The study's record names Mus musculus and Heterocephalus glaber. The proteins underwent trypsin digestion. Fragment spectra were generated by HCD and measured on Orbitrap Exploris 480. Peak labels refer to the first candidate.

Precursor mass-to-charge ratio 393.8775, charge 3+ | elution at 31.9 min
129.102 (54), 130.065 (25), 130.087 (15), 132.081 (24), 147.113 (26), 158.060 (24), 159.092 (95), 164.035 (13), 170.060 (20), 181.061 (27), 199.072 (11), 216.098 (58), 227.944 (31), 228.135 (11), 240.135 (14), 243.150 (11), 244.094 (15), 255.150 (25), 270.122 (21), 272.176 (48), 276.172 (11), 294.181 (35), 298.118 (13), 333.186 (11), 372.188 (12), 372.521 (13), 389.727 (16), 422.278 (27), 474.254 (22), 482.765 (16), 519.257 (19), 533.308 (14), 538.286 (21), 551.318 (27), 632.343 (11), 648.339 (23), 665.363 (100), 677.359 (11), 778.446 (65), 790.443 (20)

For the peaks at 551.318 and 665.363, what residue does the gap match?
Observed difference: 114.045. Matching residue: asparagine (N). Residue mass: 114.043.

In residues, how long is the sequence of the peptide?
Number of residues: 9.

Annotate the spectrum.
y(1) +K	147.113
y(2) +F	294.181
y(3) +K	422.278
y(4) +E	551.318
y(5) +N	665.363
y(5)^2	333.186
y(6) +L	778.446
y(6)^2	389.727
y(7)^2 +W	482.765
b(2) +SQ	216.098
y(1)-H2O	129.102
y(1)-NH3	130.087
y(2)-H2O	276.172
y(4)-H2O	533.308
y(5)-NH3	648.339
y(7)-NH3^2	474.254
y(8)-NH3^2	538.286
b(2)-NH3	199.072
internal-LN	228.135
internal-NE	244.094
internal-NEK	372.188
internal-NEKF	519.257
imm. W	159.092

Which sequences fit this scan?
SQWLNEKFK
Reliability: firm, 99%

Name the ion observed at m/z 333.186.
The ion at m/z 333.186 is y(5)^2, corresponding to the last 5 residues (NEKFK), charge 2+.

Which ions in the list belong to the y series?
y1, y2, y3, y4, y5, y6 and y7.